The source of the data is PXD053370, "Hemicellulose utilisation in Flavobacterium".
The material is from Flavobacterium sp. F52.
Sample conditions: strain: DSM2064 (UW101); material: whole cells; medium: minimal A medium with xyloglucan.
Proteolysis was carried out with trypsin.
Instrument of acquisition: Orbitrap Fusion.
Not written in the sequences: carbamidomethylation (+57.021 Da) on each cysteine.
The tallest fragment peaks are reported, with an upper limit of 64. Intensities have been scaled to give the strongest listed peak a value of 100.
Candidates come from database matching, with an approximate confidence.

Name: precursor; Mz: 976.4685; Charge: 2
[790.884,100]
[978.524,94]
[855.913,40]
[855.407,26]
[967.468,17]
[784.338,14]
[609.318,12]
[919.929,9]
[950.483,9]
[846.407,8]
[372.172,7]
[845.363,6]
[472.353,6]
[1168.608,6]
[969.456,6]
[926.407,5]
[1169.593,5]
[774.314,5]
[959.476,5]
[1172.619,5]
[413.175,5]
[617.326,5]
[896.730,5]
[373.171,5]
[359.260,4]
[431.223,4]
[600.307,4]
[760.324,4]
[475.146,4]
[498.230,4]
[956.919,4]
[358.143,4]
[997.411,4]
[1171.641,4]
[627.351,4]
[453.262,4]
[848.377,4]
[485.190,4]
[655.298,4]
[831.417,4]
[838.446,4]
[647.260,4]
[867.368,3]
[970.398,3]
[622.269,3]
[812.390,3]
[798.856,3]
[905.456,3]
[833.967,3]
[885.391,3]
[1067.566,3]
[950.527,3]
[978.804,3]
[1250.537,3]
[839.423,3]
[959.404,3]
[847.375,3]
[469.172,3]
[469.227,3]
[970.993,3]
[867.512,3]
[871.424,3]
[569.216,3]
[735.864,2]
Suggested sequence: LEEPEGETSDYETIVIK
Confidence: 99%
Modified residues: none | Precursor error: -4.4 ppm | Backbone bonds with an ion: 9 of 16 | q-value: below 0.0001 | Measured neutral mass: 1950.922 Da | Residues whose order the peaks leave open: E5-G6, S9-T13, V15-K17
Identified fragments: {"359.26": "y3", "372.17": "b3", "469.23": "b4", "472.35": "y4", "485.19": "int. EEPE", "655.30": "b6", "784.34": "b7", "790.88": "y14 2+", "846.41": "y15-H2O 2+", "855.41": "y15 2+", "855.91": "y15 2+ isotope", "867.37": "b8-H2O", "885.39": "b8", "919.93": "y16 2+", "967.47": "prec-H2O 2+", "1067.57": "y9", "1168.61": "y10"}